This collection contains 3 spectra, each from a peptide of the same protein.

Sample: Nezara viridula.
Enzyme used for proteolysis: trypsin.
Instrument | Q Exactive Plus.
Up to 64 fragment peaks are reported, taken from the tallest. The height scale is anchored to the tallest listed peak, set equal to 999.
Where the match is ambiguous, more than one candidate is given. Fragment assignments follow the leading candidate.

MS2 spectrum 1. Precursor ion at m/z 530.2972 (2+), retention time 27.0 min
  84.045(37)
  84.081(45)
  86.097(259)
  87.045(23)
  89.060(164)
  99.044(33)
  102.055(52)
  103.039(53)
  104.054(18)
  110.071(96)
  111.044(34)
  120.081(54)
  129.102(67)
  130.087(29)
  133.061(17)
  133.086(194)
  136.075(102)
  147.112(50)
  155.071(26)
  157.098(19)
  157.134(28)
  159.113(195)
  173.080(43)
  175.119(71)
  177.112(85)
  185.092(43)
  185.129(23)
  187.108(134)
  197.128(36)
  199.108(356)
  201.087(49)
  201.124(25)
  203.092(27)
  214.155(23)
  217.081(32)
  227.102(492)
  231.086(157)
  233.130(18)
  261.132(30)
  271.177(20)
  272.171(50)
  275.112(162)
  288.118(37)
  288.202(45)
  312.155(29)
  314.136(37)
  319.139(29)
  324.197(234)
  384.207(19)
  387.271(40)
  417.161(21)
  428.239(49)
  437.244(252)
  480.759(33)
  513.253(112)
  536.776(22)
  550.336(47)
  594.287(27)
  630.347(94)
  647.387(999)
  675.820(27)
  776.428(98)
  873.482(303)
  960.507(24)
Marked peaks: 175.119 = y1+ +R | 288.202 = y2+ +L | 387.271 = y3+ +V | 550.336 = y4+ +Y | 647.387 = y5+ +P | 324.197 = y5++ | 776.428 = y6+ +E | 873.482 = y7+ +P | 437.244 = y7++ | 960.507 = y8+ +S | 480.759 = y8++ | 187.108 = b2+ +VS | 271.177 = y2-NH3+ | 428.239 = y7-H2O++ | 159.113 = a2+ | 157.098 = internal SP-CO | 185.092 = internal SP | 199.108 = internal PE-CO | 227.102 = internal PE | 314.136 = internal SPE | 84.045 = Imm-E-H2O | 86.097 = Imm-L/I | 102.055 = Imm-E | 136.075 = Imm-Y
Leading candidate: VSPEPYVLR (confidence 0.99)

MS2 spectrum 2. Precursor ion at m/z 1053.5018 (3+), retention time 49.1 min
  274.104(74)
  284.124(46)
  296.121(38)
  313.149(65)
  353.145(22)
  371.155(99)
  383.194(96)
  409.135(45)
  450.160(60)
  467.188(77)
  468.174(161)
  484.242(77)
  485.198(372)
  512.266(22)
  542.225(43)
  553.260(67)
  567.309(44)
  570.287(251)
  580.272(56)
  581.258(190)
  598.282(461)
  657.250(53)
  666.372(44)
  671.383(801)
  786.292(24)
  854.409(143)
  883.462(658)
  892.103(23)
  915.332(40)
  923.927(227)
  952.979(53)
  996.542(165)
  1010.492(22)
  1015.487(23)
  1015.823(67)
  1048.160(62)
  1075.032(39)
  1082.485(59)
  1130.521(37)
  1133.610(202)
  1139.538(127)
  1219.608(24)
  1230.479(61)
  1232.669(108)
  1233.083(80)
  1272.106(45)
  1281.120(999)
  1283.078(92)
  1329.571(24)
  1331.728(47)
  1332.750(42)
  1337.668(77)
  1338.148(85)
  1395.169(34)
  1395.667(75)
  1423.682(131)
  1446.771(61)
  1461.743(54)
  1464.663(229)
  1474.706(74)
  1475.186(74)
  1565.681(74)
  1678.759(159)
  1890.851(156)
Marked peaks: 671.383 = y6+ | 883.462 = y8+ +PD | 996.542 = y9+ +L | 1133.610 = y10+ +H | 567.309 = y10++ | 1232.669 = y11+ +V | 1331.728 = y12+ +V | 666.372 = y12++ | 1446.771 = y13+ +D | 952.979 = y17++ | 1010.492 = y18++ +D | 1075.032 = y19++ +E | 1139.538 = y20++ +E | 1281.120 = y22++ +PW | 1337.668 = y23++ +I | 1395.169 = y24++ +D | 1423.682 = y25++ +G | 1015.487 = y27+++ +PT | 313.149 = b3+ +NPT | 485.198 = b5+ +GD | 598.282 = b6+ +I | 1130.521 = y20-H2O++ | 1272.106 = y22-H2O++ | 296.121 = b3-NH3+ | 353.145 = b4-NH3+ | 467.188 = b5-H2O+ | 468.174 = b5-NH3+ | 580.272 = b6-H2O+ | 581.258 = b6-NH3+ | 570.287 = a6+ | 274.104 = internal TGD | 284.124 = internal DPA | 371.155 = internal PTGD | 383.194 = internal GDIP | 484.242 = internal PTGDI | 542.225 = internal PWEE | 657.250 = internal PWEED | 786.292 = internal PWEEDE | 1015.823 = y27+++ 13C | 1395.667 = y24++ 13C
Leading candidate: NPTGDIPWEEDEETVDVVHLPDPASLQR (confidence 0.99)

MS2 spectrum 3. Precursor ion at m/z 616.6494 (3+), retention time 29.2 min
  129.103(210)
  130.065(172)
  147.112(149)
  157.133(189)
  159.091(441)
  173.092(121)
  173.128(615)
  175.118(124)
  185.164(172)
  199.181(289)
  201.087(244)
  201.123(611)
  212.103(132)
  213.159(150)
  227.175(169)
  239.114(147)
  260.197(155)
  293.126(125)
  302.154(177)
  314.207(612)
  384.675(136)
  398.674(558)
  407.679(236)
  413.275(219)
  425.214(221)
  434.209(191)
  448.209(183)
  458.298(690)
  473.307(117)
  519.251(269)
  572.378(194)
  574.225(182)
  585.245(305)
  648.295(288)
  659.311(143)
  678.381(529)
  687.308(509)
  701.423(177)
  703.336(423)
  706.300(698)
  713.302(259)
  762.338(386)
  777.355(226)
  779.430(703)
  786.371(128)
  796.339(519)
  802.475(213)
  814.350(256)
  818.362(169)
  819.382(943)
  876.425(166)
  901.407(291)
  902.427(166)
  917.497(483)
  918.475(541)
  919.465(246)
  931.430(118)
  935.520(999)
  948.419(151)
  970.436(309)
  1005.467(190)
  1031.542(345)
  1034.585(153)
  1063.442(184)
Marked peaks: 147.112 = y1+ +K | 260.197 = y2+ +I | 458.298 = y4+ +PT | 678.381 = y6+ +GY | 779.430 = y7+ +T | 935.520 = y9+ +GV | 1034.585 = y10+ +V | 425.214 = b4+ | 585.245 = b5+ +C(cam) | 293.126 = b5++ | 713.302 = b6+ +Q | 814.350 = b7+ +T | 407.679 = b7++ | 970.436 = b9+ +VG | 129.103 = y1-H2O+ | 796.339 = b7-H2O+ | 398.674 = b7-H2O++ | 448.209 = b8-H2O++ | 687.308 = b13-NH3++
Leading candidate: HSSLC(cam)QTVGVTGYPTIK (confidence 0.99)
Likely co-fragmented peptide: THYDGIVDWNENTER (3+), giving 175.118 = y1+ | 239.114 = b2+ | 519.251 = y4+ | 574.225 = b5+ | 648.295 = y5+ | 762.338 = y6+ | 901.407 = b8+ | 948.419 = y7+ | 1063.442 = y8+

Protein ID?
Thioredoxin domain-containing protein (NEZAVI_LOCUS10887, A0A9P0HHR0).

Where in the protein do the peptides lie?
VSPEPYVLR (97-105), NPTGDIPWEEDEETVDVVHLPDPASLQR (131-158), HSSLCQTVGVTGYPTIK (455-471).

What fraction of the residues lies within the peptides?
11% coverage, from 54 of 514 residues.